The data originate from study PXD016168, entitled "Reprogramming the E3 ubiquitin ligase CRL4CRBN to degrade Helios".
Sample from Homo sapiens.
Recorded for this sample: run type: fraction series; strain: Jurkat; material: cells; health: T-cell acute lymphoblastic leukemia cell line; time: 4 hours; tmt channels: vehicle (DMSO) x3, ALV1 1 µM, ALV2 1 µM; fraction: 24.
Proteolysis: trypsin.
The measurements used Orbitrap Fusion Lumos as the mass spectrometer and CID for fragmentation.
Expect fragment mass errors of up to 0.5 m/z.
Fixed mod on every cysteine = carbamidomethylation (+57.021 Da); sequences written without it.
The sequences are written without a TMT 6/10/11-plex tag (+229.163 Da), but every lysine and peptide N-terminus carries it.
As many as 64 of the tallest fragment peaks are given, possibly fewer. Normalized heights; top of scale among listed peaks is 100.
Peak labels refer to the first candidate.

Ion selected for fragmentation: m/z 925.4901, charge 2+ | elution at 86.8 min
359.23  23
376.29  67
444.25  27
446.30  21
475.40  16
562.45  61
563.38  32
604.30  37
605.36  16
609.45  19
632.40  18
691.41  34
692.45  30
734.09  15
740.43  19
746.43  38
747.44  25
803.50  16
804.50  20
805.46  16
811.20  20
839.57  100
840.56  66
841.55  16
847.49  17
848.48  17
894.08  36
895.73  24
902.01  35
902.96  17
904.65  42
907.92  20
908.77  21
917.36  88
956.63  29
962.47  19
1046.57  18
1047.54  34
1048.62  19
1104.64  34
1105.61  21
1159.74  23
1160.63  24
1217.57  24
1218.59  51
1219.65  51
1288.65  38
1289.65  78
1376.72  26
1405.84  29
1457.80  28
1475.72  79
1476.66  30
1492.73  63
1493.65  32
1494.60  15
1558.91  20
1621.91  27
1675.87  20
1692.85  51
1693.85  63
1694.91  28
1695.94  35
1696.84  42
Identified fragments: 376.29 (y1); 562.45 (y3); 1218.59 (y9); 1288.65 (b9); 746.43 (b4); 604.30 (a3); 1047.54 (y7); 1104.64 (y8); 691.41 (y4); 359.23 (b1); 446.30 (b2); 1105.61 (y8 isotope); 804.50 (y5); 1048.62 (y7 isotope); 1046.57 (b7); 632.40 (b3); 475.40 (y2); 803.50 (b5)
Ranked matches:
- ESWNGENIESVK, 98%
PTMs: only the fixed ones
Formula: C75[13C]8H130N18[15N]2O27
Explained intensity: 27%
Cleavages seen: 10 of 11
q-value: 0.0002
Source protein: Aurora kinase A- and ninein-interacting protein (AUNIP, Q9H7T9)
Species: Homo sapiens
Observed mass: 1848.966 Da
Stretches of unproven order: E6-N7